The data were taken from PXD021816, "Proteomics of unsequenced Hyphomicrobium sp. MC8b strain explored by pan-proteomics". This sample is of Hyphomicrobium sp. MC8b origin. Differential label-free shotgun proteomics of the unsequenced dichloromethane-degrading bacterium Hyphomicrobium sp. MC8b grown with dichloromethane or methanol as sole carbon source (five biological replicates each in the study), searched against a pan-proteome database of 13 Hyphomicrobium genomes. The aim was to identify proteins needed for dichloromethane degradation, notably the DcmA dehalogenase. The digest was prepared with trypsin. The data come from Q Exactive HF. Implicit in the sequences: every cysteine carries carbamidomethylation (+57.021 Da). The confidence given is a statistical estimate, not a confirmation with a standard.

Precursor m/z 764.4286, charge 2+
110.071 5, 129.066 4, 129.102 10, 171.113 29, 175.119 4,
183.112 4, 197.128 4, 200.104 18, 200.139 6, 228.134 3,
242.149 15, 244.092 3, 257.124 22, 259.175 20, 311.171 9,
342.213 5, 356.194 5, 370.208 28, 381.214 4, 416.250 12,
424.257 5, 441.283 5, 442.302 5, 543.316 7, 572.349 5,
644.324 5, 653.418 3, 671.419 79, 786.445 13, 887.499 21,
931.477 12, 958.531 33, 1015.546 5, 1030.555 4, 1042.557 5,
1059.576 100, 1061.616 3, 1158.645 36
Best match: LGAQVTATDVRPATK - 99%
Elemental formula: C65H114N20O22
Cleavages seen: 10 of 14
Observed mass: 1526.843 Da
Assigned peaks:
mz,ion
129.066,GA internal
129.102,y1-H2O
171.113,b2
200.104,AQ internal
200.139,QV-CO internal
228.134,QV internal
242.149,b3
257.124,GAQ internal
342.213,a4
356.194,GAQV internal
370.208,b4
416.250,y4
572.349,y5
671.419,y6
786.445,y7
887.499,y8
958.531,y9
1042.557,y10-NH3
1059.576,y10
1158.645,y11